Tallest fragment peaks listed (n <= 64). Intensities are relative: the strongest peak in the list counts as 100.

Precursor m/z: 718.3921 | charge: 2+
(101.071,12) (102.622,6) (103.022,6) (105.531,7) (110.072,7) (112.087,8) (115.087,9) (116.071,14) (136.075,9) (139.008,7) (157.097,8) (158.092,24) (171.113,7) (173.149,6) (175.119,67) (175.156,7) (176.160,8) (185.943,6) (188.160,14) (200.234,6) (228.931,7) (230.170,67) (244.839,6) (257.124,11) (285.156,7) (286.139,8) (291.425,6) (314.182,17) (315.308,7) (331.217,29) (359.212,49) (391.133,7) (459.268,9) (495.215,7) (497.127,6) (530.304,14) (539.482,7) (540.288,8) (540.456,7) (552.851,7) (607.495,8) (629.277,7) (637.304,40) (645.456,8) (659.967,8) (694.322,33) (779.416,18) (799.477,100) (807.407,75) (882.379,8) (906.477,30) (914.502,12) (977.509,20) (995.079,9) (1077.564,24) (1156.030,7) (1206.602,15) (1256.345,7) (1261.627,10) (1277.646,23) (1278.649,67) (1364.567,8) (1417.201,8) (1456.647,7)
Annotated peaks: 175.12 [y1 +R], 459.27 [y4 +QGV], 530.30 [y5 +A], 799.48 [y8 +GLV], 914.50 [y9 +N[+0.9840]], 1077.56 [y10 +Y], 359.21 [b1 +[+229.1629]-E], 637.30 [b3 +YN[+0.9840]], 694.32 [b4 +G], 807.41 [b5 +L], 906.48 [b6 +V], 977.51 [b7 +A], 158.09 [y1-NH3], 314.18 [y3-NH3], 331.22 [a1], 779.42 [a5], 157.10 [int(GV)], 171.11 [int(GL)], 257.12 [int(AQG)], 285.16 [int(QGV)], 286.14 [int(N[+0.9840]GL)], 101.07 [immonium Q], 112.09 [immonium R-NH3], 136.08 [immonium Y], 230.17 [tag ion]
Candidates:
* [+229.1629]-EYN[+0.9840]GLVAQGVR [very high, 99%]
Mass error: +1.9 ppm
Share of listed intensity explained: 65%
Backbone bonds with an ion: 8 of 10
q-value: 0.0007
Protein match: Mth938 domain-containing protein (AAMDC, G1TXK3)
Organism: Oryctolagus cuniculus
Residues whose order the peaks leave open: Q8-V10

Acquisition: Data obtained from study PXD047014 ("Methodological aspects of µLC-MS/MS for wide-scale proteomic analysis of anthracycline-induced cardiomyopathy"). Taxon: Oryctolagus cuniculus. The sample: strain: New Zealand White; material: left ventricular myocardium; tmt channels: daunorubicin-treated and saline control, 3 animals each. Enzyme used for proteolysis: trypsin. The instrument in this experiment was Q Exactive; ions were fragmented by HCD.